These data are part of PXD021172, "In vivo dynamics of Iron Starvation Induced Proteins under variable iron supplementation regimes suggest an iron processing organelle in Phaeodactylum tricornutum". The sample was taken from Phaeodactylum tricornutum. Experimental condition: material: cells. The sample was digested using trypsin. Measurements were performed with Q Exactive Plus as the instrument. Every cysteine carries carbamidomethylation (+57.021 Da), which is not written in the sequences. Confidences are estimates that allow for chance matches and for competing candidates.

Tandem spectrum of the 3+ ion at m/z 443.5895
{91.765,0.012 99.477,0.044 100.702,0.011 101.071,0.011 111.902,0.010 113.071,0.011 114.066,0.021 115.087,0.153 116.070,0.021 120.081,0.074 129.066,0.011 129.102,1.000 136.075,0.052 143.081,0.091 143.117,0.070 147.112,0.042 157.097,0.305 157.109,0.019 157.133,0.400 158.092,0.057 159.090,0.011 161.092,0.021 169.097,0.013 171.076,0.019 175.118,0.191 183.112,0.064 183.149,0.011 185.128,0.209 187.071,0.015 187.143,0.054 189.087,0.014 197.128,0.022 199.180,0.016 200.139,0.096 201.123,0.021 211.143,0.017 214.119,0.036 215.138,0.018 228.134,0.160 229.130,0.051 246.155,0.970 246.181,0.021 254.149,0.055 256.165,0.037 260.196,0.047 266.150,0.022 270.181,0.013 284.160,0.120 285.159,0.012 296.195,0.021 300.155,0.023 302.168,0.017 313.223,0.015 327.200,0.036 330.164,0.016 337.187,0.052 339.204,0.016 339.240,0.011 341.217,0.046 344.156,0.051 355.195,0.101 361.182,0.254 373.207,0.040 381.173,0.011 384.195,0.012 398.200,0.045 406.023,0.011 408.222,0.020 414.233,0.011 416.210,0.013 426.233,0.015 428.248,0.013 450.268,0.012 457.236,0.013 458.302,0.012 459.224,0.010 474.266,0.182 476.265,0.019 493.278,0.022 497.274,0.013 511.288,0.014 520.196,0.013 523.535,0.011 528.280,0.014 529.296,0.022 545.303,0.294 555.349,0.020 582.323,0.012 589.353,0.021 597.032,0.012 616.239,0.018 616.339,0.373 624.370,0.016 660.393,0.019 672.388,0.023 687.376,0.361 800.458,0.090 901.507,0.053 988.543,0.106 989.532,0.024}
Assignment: GVAISTLAAALDAR
Conf.: 99%
Molecular formula: C57H101N17O19; Error: +0.5 ppm; Intensity explained: 83%; Protein: phosphogluconate dehydrogenase (NADP(+)-dependent, decarboxylating) (PTTT1_LOCUS6543, A0A8J9RZK2); Position in protein: 98-111; Observed mass: 1327.747 Da; Order taken from the database: G1-V2
Peaks accounted for: 129.102 = a2, 246.155 = y2, 157.133 = internal AI-CO, 616.339 = y6, 687.376 = y7, 157.097 = b2, 545.303 = y5, 361.182 = y3, 185.128 = internal AI, 175.118 = y1, 474.266 = y4, 228.134 = b3, 115.087 = internal AA-CO, 284.160 = internal IST-H2O, 988.543 = y10, 200.139 = a3, 143.081 = internal AA, 800.458 = y8, 183.112 = internal IS-H2O, 158.092 = y1-NH3, 187.143 = internal TL-CO, 901.507 = y9, 344.156 = y3-NH3, 229.130 = y2-NH3, 341.217 = b4, 373.207 = internal AIST, 256.165 = internal LAA, 214.119 = internal AAA, 327.200 = internal LAAA, 300.155 = internal ALD, 529.296 = b6, 197.128 = internal TL-H2O, 161.092 = internal ST-CO, 201.123 = internal IS, 157.109 = y1-H2O, 171.076 = internal ST-H2O, 215.138 = internal TL, 302.168 = internal IST, 624.370 = b7-H2O, 313.223 = a4, 187.071 = internal DA, 189.087 = internal ST, 511.288 = b6-H2O, 528.280 = y5-NH3, 457.236 = y4-NH3, 428.248 = b5